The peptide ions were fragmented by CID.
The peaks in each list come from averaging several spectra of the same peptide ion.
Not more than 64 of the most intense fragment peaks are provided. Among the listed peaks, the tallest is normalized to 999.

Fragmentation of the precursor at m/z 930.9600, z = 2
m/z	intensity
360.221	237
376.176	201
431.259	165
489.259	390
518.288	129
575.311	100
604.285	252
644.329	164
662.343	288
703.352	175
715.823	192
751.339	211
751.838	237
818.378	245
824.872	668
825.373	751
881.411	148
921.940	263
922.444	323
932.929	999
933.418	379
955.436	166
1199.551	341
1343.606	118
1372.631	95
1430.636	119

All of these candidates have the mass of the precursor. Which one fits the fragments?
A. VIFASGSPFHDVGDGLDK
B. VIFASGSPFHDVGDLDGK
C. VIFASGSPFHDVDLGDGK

(C)
Matching the b and y ions to the spectrum gives 16 for A, 16 for B and 19 for C.

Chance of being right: 99%
Matched peaks: 376.18 y4, 489.26 y5, 604.29 y6, 703.35 y7, 818.38 y8, 955.44 y9, 1199.55 y11, 1343.61 y13, 1430.64 y14, 715.82 y14²⁺, 751.34 y15²⁺, 824.87 y16²⁺, 881.41 y17²⁺, 360.22 b3, 431.26 b4, 518.29 b5, 575.31 b6, 662.34 b7, 1372.63 b13, 644.33 b7-H2O, 921.94 prec-H2O²⁺, 751.84 y15²⁺ 13C, 825.37 y16²⁺ 13C, 922.44 prec-H2O²⁺ 13C